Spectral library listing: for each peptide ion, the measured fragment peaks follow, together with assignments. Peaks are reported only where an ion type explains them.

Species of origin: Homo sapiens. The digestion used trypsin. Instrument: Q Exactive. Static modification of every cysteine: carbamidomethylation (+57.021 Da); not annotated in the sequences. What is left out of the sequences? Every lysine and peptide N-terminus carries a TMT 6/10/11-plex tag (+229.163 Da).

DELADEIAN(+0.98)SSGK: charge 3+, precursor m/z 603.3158
157.0605 42 SS-H2O internal
175.0709 57 SS internal
185.0552 67 N(+0.98)S-H2O internal
187.0709 80 AD internal
203.0654 23 N(+0.98)S internal
217.0818 27 DE-CO internal
227.0651 23 DE-H2O internal
230.1696 319 intact tag
245.0763 105 DE internal
345.1962 176 b1+
376.2747 181 y1+
433.2961 318 y2+
446.2444 71 a2+
474.2385 341 b2+
520.3279 350 y3+
559.3271 66 a3+
587.3221 334 b3+
607.3594 273 y4+
630.3646 35 a4+
658.3588 269 b4+
704.3746 35 y5-H2O+
705.3596 33 y5-NH3+
722.3865 290 y5+
755.3752 23 b5-H2O+
773.3854 999 b5+
775.4109 58 y6-H2O+
793.4235 151 y6+
874.4323 186 a6+
902.4274 651 b6+
1015.5124 22 b7+
ID confidence: near certain

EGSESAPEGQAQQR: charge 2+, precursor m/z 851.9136
112.0864 95 immonium R-NH3
158.0921 313 y1-NH3+
175.1187 700 y1+
186.0870 88 GQ internal
199.1071 134 PE-CO internal
200.1022 107 QA internal
227.1021 244 PE internal
230.1697 999 intact tag
257.1238 157 QQ internal
284.1232 146 PEG internal
286.1502 193 y2-NH3+
303.1775 89 y2+
331.2174 381 a1+
359.2124 367 b1+
412.1817 232 PEGQ internal
416.2336 184 b2+
431.2353 78 y3+
475.2710 198 a3+
483.2196 155 PEGQA internal
503.2661 219 b3+
604.3123 278 a4+
611.2761 95 PEGQAQ internal
632.3065 542 b4+
687.3520 708 y6+
691.3451 252 a5+
701.3289 205 b5-H2O+
719.3389 742 b5+
762.3812 410 a6+
772.3664 196 b6-H2O+
790.3766 818 b6+
896.4216 242 y8-NH3+
913.4476 544 y8+
984.4832 153 y9+
988.4785 140 a8+
1016.4720 211 b8+
1071.5190 358 y10+
1073.4945 94 b9+
1200.5587 102 y11+
1201.5509 144 b10+
1287.5892 94 y12+
1344.6104 407 y13+
ID confidence: near certain

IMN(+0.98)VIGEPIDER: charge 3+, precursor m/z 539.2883
112.0869 27 immonium R-NH3
158.0925 87 y1-NH3+
159.0762 26 GE-CO internal
171.1123 59 IG internal
175.1189 327 y1+
183.1490 142 PI-CO internal
187.0710 45 GE internal
201.1227 24 ID-CO internal
211.1436 45 PI internal
217.0812 24 DE-CO internal
229.1177 27 ID internal
230.1699 336 intact tag
245.0767 35 DE internal
286.1509 42 y2-H2O+
287.1346 51 y2-NH3+
304.1612 678 y2+
315.2593 125 a1+
326.1697 75 PID internal
343.2541 260 b1+
402.1621 33 y3-NH3+
419.1884 116 y3+
446.3000 26 a2+
455.2133 25 EPID internal
474.2947 158 b2+
532.2724 75 y4+
589.3209 999 b3+
612.2998 42 y5-NH3+
629.3242 260 y5+
660.3969 37 a4+
688.3890 377 b4+
815.3891 152 y7+
ID confidence: near certain

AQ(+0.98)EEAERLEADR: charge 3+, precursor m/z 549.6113
112.0863 176 immonium R-NH3
157.1077 77 y1-H2O+
158.0916 209 y1-NH3+
175.1184 999 y1+
230.1694 999 intact tag
273.2121 76 a1+
301.2067 100 b1+
361.1822 107 y3+
430.2486 180 b2+
490.2241 79 y4+
559.2925 200 b3+
603.3085 159 y5+
688.3342 120 b4+
759.3729 154 b5+
ID confidence: near certain